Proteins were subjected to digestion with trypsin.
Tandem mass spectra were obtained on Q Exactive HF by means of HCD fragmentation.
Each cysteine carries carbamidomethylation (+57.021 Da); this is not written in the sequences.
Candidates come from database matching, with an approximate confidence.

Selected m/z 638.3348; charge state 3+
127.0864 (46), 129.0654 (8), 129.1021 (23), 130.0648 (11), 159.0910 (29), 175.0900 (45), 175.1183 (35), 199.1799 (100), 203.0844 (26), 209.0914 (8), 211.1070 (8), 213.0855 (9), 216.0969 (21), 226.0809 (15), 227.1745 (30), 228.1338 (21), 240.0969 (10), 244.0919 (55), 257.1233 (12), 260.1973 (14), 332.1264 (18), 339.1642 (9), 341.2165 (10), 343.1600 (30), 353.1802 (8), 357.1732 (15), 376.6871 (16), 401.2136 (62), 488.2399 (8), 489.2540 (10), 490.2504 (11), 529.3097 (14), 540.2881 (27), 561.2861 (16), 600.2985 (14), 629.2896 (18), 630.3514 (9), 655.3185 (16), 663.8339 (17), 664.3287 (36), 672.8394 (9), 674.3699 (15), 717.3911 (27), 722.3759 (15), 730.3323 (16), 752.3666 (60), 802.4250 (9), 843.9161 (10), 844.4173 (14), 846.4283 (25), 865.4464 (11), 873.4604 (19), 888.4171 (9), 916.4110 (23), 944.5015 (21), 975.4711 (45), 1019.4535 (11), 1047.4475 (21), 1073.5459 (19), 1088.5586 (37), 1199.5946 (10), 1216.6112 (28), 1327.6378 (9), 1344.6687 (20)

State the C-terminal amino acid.
Arginine, i.e. R.

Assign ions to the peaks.
175.1183: y1+; 401.2136: y3+; 529.3097: y4+; 630.3514: y5+; 717.3911: y6+; 846.4283: y7+; 975.4711: y8+; 488.2399: y8++; 1088.5586: y9+; 1216.6112: y10+; 1344.6687: y11+; 672.8394: y11++; 722.3759: y12++; 843.9161: y14++; 227.1745: b2+; 341.2165: b3+; 1199.5946: y10-NH3+; 600.2985: y10-NH3++; 1327.6378: y11-NH3+; 663.8339: y11-H2O++; 664.3287: y11-NH3++; 199.1799: a2+; 216.0969: internal NE-CO; 226.0809: internal NE-H2O; 228.1338: internal LN; 244.0919: internal NE; 257.1233: internal QQ; 339.1642: internal LNE-H2O; 343.1600: internal NEV; 357.1732: internal LNE; 844.4173: y14++ isotope

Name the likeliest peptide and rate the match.
LLNEVQQLEESTKPER
Match confidence: 99%

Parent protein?
DNA repair protein XRCC4 (Xrcc4, Q924T3), residues 197 to 212.

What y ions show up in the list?
y1, y3, y4, y5, y6, y7, y8, y9, y10, y11, y12 and y14.

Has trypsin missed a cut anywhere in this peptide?
Zero.